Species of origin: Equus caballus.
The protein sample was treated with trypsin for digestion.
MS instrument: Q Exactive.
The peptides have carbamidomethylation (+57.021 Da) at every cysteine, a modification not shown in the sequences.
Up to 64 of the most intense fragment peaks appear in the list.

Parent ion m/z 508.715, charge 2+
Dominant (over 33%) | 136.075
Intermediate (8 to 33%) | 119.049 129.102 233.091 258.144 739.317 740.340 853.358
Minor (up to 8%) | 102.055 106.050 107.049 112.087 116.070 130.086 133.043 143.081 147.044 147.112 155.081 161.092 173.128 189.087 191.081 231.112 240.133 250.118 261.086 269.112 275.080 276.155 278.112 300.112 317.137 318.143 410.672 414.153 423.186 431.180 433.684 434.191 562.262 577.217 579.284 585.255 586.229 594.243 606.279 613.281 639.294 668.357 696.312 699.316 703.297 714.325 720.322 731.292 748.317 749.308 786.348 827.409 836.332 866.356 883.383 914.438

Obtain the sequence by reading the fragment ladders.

A precursor at m/z 508.715 with charge 2+ means a neutral mass of 1015.415 Da.

The y series is read from the C-terminus and starts from water plus a proton (19.018):
y1 106.050: +87.032 = S
y2 269.112: +163.062 = Y
y4 423.186: +154.074 = tentatively G + P, order unknown
y5 579.284: +156.098 = R
y6 739.317: +160.033 = C(+57.02)
y7 853.358: +114.041 = N
Taking the last y ion from MH+ leaves 163.06 = Y

b-ion ladder, read starting at the N-terminus, from a single proton (1.007):
b2 278.112: +277.105 = tentatively N + Y, order unknown
b4 594.243: +316.131 = tentatively C(+57.02) + R, order unknown
b6 748.317: +154.074 = tentatively G + P, order unknown
Between the last b ion and the whole peptide (MH+ - H2O): 250.10 = tentatively S + Y, order unknown

These steps get as far as YNCR[gap 154.074]YS, leaving the gaps open.

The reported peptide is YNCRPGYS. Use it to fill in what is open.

PG weighs 154.074, for the gap of 154.074.
The peptide's calculated mass is 1015.418 Da.

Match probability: 0.99
Labelled peaks: 106.05 (y1), 112.09 (imm(R-17)), 133.04 (imm(C(cam))), 136.08 (imm(Y)), 155.08 (int. PG), 250.12 (a2), 261.09 (b2-17), 269.11 (y2), 275.08 (int. NC), 278.11 (b2), 317.14 (int. CR), 318.14 (int. PGY), 423.19 (y4), 431.18 (int. NCR), 562.26 (y5-17), 577.22 (b4-17), 579.28 (y5), 594.24 (b4), 720.32 (a6), 731.29 (b6-17), 739.32 (y6), 748.32 (b6), 836.33 (y7-17), 853.36 (y7)